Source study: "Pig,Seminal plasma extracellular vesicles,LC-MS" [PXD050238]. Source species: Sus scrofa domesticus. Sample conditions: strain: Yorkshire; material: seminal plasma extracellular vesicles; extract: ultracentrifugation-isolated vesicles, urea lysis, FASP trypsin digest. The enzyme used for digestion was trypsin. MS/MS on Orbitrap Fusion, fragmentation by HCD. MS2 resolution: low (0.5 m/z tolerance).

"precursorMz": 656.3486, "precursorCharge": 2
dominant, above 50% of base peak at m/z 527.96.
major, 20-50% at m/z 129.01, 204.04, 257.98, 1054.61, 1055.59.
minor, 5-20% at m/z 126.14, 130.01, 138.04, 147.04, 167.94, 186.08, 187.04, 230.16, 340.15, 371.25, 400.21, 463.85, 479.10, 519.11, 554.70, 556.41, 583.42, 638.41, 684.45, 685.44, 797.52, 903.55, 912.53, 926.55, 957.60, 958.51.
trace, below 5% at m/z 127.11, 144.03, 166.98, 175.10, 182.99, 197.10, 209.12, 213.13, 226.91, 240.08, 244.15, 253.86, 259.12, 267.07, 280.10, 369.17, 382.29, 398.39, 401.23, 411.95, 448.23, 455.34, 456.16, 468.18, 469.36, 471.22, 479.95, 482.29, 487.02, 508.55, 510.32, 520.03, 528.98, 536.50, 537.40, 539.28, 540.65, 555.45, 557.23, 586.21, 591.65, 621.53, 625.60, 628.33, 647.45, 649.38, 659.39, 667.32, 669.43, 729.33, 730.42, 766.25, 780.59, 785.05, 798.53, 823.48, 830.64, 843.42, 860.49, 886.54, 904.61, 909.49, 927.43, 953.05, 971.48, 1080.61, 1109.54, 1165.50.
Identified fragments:
b(2): 129.01
y(1): 147.04
y(2)-18: 186.08
y(2): 204.04
a(3): 230.16
b(3)-18: 240.08
b(3): 257.98
y(4): 400.21
y(4) 13C: 401.23
y(9)^2: 527.96
y(5)-17: 539.28
y(5): 556.41
y(5) 13C: 557.23
b(11)^2 or y(10)-18^2: 583.42
b(6): 628.33
y(6): 684.45
y(6) 13C: 685.44
y(7): 797.52
y(7) 13C: 798.53
b(8): 912.53
y(8): 957.60
y(8) 13C: 958.51
y(9): 1054.61
y(9) 13C: 1055.59
Leading candidate: AGEPC(+57.02)LQRPVGK (very high)
Modifications: carbamidomethylation on C5; Molecular formula: C55H94N18O17S; Theoretical neutral mass: 1310.6765 Da; Error: +4.7 ppm; Cleavages seen: 9 of 11